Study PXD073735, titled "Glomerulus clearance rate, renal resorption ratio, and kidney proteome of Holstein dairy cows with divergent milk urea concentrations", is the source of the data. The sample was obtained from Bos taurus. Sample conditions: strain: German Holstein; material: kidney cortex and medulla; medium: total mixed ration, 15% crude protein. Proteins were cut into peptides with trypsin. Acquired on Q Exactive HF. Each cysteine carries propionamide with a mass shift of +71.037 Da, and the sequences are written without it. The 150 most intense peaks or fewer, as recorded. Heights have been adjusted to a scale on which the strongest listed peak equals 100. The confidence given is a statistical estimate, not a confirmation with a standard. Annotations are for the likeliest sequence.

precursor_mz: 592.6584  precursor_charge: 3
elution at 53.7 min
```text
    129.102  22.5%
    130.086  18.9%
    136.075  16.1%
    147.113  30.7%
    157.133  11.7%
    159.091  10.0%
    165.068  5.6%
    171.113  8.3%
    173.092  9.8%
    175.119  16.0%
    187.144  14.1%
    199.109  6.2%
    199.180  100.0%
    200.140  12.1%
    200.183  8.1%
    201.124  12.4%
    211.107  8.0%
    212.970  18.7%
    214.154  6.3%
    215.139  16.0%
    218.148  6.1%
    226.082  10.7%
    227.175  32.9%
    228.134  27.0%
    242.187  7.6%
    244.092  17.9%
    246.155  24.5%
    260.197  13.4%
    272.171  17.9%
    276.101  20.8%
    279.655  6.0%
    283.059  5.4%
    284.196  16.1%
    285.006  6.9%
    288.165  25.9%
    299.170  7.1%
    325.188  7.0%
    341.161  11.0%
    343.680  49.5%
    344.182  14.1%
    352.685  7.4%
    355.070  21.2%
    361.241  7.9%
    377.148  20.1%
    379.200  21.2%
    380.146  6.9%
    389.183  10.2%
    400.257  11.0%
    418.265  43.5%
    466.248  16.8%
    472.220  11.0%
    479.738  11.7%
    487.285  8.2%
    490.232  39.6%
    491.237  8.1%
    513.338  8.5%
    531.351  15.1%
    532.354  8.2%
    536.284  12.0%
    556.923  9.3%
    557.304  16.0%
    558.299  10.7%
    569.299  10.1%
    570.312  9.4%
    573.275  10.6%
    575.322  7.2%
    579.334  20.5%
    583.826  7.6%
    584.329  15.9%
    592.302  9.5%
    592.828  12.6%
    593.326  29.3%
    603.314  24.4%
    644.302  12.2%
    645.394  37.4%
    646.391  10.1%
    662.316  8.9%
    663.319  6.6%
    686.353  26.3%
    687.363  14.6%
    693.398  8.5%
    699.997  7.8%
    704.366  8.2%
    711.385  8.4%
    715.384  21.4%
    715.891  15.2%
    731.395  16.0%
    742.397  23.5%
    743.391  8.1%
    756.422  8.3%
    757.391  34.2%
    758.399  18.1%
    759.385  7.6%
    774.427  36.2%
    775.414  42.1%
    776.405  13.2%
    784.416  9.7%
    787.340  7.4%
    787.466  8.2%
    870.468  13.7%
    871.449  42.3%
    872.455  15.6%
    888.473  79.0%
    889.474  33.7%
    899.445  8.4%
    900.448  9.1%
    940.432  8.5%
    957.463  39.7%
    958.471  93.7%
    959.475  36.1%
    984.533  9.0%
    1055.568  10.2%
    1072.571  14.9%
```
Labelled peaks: 129.102 = y1-H2O+ | 130.086 = y1-NH3+ | 147.113 = y1+ | 187.144 = a2+ | 201.124 = y4-NH3++ | 215.139 = b2+ | 242.187 = y2-H2O+ | 260.197 = y2+ | 299.170 = internal-ALN | 361.241 = y3+ | 377.148 = internal-TM[Oxidation]Q | 389.183 = internal-M[Oxidation]QI | 400.257 = y4-H2O+ | 418.265 = y4+ | 472.220 = b4-H2O+ | 490.232 = b4+ | 491.237 = b4+ M+1 | 513.338 = y5-H2O+ | 531.351 = y5+ | 532.354 = y5+ M+1 | 575.322 = a5+ | 603.314 = b5+ | 645.394 = y6+ | 686.353 = b6-H2O+ | 704.366 = b6+ | 756.422 = y7-H2O+ | 757.391 = b7-H2O+ | 758.399 = b7-H2O+ M+1 | 774.427 = y7+ | 775.414 = b7+ | 870.468 = b8-H2O+ | 871.449 = b8-NH3+ | 872.455 = b8-NH3+ M+1 | 888.473 = b8+ | 889.474 = b8+ M+1 | 984.533 = b9-H2O+ | 1055.568 = y10-NH3+
Best candidate: LTM[Oxidation]QITALNENLGTIK
Reliability: confident
Modified residues: oxidation on M3; Molecular formula: C76H134N20O26S; Calculated monoisotopic mass: 1774.9499 Da; Mass error: +2.0 ppm; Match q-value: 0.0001; Protein match: Early endosome antigen 1 (EEA1, A0AAA9T7M1); Protein positions: 1294-1309; Species: Bos taurus; Order taken from the database: L1-T2, M3-Q4